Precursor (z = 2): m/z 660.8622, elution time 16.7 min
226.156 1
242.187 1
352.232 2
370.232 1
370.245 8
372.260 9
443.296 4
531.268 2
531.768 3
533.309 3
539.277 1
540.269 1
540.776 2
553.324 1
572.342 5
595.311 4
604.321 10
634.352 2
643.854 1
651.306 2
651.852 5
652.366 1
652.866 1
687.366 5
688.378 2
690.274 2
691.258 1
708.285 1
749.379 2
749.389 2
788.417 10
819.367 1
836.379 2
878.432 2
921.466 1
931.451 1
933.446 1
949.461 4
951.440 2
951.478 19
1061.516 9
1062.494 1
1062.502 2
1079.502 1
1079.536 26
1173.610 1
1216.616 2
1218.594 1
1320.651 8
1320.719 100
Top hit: LKQYTDEAPKK (confidence 99%)
Theoretical neutral mass: 1319.7085 Da
Bonds covered: 8 of 10
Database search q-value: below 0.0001
From protein: OmpH family outer membrane protein (D1631_04805, A0A3M7LE65)
Location: 69-79
Stretches of unproven order: P9-K11
Peak assignments: internal PK 226.16; b2 242.19; b3-H2O 352.23; b3 370.25; y3 372.26; y4 443.30; y9-H2O++ 531.27; y9-NH3++ 531.77; b4 533.31; y9++ 540.27; y5 572.34; y10-H2O++ 595.31; y10++ 604.32; b5 634.35; precursor-H2O++ 651.85; y6 687.37; b6 749.38; y7 788.42; b7 878.43; a8 921.47; b8-H2O 931.45; b8 949.46; y8 951.48; y9-H2O 1061.52; y9-NH3 1062.50; y9 1079.54; precursor 1320.72

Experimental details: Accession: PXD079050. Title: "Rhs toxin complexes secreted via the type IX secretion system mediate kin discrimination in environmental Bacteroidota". Sampled organism(s): Chryseobacterium nematophagum. The proteins underwent trypsin digestion. The data come from timsTOF HT.